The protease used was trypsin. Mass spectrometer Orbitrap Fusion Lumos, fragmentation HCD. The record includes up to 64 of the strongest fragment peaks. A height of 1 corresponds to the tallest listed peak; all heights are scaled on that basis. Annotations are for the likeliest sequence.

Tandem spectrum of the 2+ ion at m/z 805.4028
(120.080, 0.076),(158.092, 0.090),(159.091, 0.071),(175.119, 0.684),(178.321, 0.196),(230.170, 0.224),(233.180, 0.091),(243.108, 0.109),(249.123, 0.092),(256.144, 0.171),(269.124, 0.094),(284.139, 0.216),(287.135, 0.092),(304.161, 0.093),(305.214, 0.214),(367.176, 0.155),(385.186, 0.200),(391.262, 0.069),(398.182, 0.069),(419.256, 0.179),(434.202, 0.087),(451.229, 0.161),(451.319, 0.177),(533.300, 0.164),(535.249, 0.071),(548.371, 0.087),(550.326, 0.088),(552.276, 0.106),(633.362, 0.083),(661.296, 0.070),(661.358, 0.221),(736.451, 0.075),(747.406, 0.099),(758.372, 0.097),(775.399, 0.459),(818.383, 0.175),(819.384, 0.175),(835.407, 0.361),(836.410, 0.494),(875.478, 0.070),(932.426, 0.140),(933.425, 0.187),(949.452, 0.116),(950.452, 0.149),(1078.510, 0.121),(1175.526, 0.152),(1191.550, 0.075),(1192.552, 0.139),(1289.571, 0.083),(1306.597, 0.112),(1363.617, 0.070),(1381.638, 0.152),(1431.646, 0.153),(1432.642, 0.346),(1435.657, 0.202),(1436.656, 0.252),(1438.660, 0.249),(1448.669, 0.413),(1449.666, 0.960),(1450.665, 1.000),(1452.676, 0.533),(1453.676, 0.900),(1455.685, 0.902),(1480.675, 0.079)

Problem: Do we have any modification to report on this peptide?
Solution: Yes, as follows: a TMTpro tag on the N-terminus.

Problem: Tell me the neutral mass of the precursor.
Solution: A neutral mass of 1608.791 Da follows from (m/z − 1.00728) × 2.

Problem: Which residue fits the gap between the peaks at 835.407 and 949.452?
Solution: The separation is 114.045, consistent with asparagine (N) at residue mass 114.043.

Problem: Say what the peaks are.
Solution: 175.119 = y1 +R | 304.161 = y2 +E | 451.229 = y3 +F | 552.276 = y4 +T | 835.407 = y6 +PW | 949.452 = y7 +N | 1191.550 = y9 +NQ | 419.256 = b1 +(tmtpro)-N | 533.300 = b2 +N | 661.358 = b3 +Q | 775.399 = b4 +N | 158.092 = y1-17 | 287.135 = y2-17 | 434.202 = y3-17 | 535.249 = y4-17 | 818.383 = y6-17 | 932.426 = y7-17 | 758.372 = b4-17 | 391.262 = a1 | 633.362 = a3 | 747.406 = a4 | 367.176 = int. PWT-18 | 385.186 = int. PWT | 398.182 = int. NPW | 661.296 = int. PWTFE | 120.080 = F immonium | 159.091 = W immonium | 305.214 = whole tag | 819.384 = y6-17 iso1

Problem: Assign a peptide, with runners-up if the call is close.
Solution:
* (tmtpro)-NNQNPWTFER (99%)

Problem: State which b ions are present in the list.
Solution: b1, b2, b3 and b4.

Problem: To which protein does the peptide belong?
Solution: Large ribosomal subunit protein uL16m (MRPL16, Q9NX20), residues 208 to 217.

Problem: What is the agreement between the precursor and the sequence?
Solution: Compared with the calculated m/z (805.4057), the error amounts to -3.7 ppm.

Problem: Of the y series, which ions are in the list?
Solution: y1, y2, y3, y4, y6, y7 and y9.